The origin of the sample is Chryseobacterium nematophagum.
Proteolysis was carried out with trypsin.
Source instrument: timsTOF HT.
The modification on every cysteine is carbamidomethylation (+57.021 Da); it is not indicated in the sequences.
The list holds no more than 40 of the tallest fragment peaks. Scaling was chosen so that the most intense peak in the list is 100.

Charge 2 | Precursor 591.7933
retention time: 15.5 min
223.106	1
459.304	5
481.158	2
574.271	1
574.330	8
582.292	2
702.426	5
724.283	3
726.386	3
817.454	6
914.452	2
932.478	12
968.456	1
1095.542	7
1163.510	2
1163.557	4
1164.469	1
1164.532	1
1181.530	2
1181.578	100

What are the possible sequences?
SYDDKDGVKR 0.99

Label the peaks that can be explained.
{"223.11": "a2", "459.30": "y4", "481.16": "b4", "574.33": "y5", "702.43": "y6", "724.28": "b6", "817.45": "y7", "932.48": "y8", "1095.54": "y9"}

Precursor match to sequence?
Calc. m/z 591.7911, error +3.7 ppm.

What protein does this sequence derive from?
Single-stranded DNA-binding protein (ssb, A0A3M7TI54), residues 85 to 94.